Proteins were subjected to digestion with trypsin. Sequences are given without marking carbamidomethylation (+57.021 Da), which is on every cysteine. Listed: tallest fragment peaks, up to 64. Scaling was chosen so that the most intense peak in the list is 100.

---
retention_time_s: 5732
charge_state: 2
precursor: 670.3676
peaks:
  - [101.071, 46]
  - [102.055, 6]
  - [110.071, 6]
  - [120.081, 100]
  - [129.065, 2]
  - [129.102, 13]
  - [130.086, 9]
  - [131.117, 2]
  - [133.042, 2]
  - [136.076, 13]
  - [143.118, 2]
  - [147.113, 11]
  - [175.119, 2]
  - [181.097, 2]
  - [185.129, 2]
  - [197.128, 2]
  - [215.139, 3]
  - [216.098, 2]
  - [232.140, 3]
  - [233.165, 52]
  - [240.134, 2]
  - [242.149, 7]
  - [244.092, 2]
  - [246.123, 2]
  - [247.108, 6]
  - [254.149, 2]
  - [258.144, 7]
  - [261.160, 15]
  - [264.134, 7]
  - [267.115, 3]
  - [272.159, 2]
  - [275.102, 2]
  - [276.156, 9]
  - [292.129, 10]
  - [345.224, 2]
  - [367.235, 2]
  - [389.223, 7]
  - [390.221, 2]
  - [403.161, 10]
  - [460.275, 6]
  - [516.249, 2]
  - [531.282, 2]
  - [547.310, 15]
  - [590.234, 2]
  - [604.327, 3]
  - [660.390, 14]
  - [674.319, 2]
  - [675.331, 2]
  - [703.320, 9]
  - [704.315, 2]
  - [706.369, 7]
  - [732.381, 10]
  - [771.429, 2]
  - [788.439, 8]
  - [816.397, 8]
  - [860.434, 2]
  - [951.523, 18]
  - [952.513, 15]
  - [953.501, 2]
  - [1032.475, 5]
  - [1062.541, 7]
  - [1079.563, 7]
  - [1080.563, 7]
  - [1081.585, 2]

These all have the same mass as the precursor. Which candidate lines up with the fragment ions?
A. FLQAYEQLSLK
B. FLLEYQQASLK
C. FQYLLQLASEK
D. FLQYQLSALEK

D, FLQYQLSALEK. Matches (b and y ions) = 5 for A, 3 for B, 4 for C and 10 for D.

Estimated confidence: 99%
Fragment matches:
mz,ion
147.113,y1
276.156,y2
460.275,y4
547.310,y5
660.390,y6
788.439,y7
951.523,y8
1079.563,y9
261.160,b2
389.223,b3
129.102,y1-H2O
130.086,y1-NH3
258.144,y2-H2O
771.429,y7-NH3
1062.541,y9-NH3
531.282,y9-H2O++
233.165,a2
185.129,int(AL)
242.149,int(LQ)
254.149,int(LSA-H2O)
264.134,int(QY-CO)
272.159,int(LSA)
292.129,int(QY)
101.071,Imm-Q
102.055,Imm-E
120.081,Imm-F
136.076,Imm-Y
1080.563,y9 isotope